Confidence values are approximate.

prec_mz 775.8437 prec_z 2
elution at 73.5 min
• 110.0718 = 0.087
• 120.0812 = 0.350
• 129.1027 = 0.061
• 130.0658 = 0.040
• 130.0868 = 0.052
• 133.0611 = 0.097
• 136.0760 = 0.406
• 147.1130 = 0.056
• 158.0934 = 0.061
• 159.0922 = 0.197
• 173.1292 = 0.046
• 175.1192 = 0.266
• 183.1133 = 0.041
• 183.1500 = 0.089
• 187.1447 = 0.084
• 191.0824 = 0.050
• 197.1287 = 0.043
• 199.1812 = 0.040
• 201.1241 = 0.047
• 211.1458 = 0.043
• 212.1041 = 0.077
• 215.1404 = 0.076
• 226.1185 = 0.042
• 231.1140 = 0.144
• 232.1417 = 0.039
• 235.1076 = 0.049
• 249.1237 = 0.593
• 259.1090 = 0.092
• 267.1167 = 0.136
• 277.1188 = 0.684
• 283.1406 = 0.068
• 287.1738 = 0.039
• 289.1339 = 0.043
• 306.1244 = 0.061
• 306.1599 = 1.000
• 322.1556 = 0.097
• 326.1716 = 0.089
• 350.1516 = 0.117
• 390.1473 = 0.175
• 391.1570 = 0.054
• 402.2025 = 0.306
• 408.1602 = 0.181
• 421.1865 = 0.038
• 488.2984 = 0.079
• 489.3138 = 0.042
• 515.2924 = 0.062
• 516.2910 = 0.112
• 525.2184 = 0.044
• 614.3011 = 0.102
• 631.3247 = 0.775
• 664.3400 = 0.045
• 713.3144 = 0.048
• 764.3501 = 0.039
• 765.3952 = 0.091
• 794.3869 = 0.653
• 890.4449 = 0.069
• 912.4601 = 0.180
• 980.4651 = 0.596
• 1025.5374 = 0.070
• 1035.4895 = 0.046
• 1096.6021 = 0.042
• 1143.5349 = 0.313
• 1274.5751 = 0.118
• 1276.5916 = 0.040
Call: EFMYWYPIDMR - 0.99
Modified residues: none | Formula: C74H99N15O18S2 | Calculated monoisotopic mass: 1549.6734 Da | Mass error: -0.4 ppm | Intensity explained: 71% | Cleavages seen: 8 of 10 | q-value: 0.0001 | Order taken from the database: E1-F2, P7-I8
Marked peaks:
y1: 175.1192
y2: 306.1599
y3: 421.1865
y5: 631.3247
y6: 794.3869
y7: 980.4651
y8: 1143.5349
y9: 1274.5751
b2: 277.1188
b3: 408.1602
y1-NH3: 158.0934
y2-NH3: 289.1339
y5-NH3: 614.3011
b2-H2O: 259.1090
b3-H2O: 390.1473
a2: 249.1237
internal PI-CO: 183.1500
internal PI: 211.1458
internal YW-CO: 322.1556
internal PID: 326.1716
internal YW: 350.1516
imm. F: 120.0812
imm. Y: 136.0760
imm. W: 159.0922

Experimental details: For digestion, trypsin was used. Dissociation method: HCD.